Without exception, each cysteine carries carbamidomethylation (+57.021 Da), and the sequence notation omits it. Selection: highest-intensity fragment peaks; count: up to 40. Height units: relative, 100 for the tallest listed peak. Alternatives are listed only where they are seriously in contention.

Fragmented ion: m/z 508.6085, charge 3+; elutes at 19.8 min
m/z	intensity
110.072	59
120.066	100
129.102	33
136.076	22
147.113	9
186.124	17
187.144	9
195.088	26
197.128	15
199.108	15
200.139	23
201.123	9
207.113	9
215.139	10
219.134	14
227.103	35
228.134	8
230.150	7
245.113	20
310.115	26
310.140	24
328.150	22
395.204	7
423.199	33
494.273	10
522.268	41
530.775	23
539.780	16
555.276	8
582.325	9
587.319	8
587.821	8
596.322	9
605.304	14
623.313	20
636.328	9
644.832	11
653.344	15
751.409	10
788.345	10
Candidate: HGDLVTKPETLNVT
ID confidence: firm, 99%
Chemical formula: C66H110N18O23
Calculated mass: 1522.7991 Da
Precursor mass error: +3.0 ppm
Explained intensity: 82%
Protein match: 5,10-methenyltetrahydromethanopterin hydrogenase (hmd, O27211)
Observed mass: 1522.804 Da
Identified fragments: 120.066 = y(1), 110.072 = H immonium, 522.268 = b(5), 227.103 = internal PE, 423.199 = b(4), 195.088 = b(2), 310.115 = b(3), 310.140 = internal PET-H2O, 200.139 = internal LN-CO, 530.775 = b(10)-H2O²⁺, 328.150 = internal PET, 623.313 = b(6), 539.780 = b(10)²⁺, 199.108 = internal PE-CO, 197.128 = internal TL-H2O, 653.344 = b(12)²⁺, 605.304 = b(6)-H2O, 219.134 = y(2), 644.832 = b(12)-NH3²⁺, 751.409 = b(7), 215.139 = internal TL, 494.273 = a(5), 187.144 = internal TL-CO, 596.322 = b(11)²⁺, 201.123 = y(2)-H2O, 555.276 = internal PETLN, 228.134 = internal LN, 587.821 = b(11)-H2O²⁺ M+1, 587.319 = b(11)-H2O²⁺, 230.150 = internal TK, 395.204 = a(4)

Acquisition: Sample conditions: organism: SEM1b microbial consortium (Ruminiclostridium thermocellum, Coprothermobacter proteolyticus, Methanothermobacter thermautotrophicus and others); material: cells from culture; medium: spruce cellulose medium; time: 38 h. Proteins were subjected to digestion with trypsin. Tandem mass spectra were obtained on Q Exactive by means of HCD fragmentation.